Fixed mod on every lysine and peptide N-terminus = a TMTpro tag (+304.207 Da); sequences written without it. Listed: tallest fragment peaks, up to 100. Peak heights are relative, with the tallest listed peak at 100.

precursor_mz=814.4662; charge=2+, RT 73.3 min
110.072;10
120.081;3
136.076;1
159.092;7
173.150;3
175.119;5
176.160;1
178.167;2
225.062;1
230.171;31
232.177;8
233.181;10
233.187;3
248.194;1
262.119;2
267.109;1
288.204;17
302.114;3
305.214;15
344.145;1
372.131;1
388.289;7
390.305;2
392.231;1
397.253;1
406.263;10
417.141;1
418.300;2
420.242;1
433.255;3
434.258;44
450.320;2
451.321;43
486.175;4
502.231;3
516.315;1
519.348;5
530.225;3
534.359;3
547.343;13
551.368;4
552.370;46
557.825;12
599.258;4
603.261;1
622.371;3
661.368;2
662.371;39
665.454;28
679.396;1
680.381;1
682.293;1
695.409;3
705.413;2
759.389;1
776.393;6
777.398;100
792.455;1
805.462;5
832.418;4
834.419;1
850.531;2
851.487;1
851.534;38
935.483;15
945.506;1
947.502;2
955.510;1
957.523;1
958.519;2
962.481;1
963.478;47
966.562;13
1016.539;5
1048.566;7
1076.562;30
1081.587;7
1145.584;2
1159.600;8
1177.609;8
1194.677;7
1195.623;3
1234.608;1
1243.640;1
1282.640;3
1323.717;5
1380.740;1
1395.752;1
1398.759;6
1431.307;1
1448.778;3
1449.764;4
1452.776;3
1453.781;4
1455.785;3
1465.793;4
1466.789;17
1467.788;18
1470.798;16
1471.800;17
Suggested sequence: ELDDWLTK (confidence 99%)
Monoisotopic mass: 1626.9114 Da; Error: +3.9 ppm; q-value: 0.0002; Precursor neutral mass: 1626.918 Da; Stretches of unproven order: none
Matched peaks:
  159.092 Imm-W
  302.114 int DW
  305.214 tag ion
  344.145 int LDD
  406.263 a1
  417.141 int DDW
  434.258 b1
  451.321 y1
  519.348 a2
  530.225 int LDDW
  534.359 y2-18
  547.343 b2
  552.370 y2
  662.371 b3
  665.454 y3
  759.389 b4-18
  777.398 b4
  805.462 prec-18^2
  851.534 y4
  935.483 a5
  963.478 b5
  966.562 y5
  1048.566 a6
  1076.562 b6
  1081.587 y6
  1159.600 b7-18
  1177.609 b7
  1194.677 y7

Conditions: This one is from Mus musculus. Conditions of this sample: material: heart tissue; fraction: 40. The protease here was trypsin. MS/MS on Q Exactive HF, fragmentation by HCD.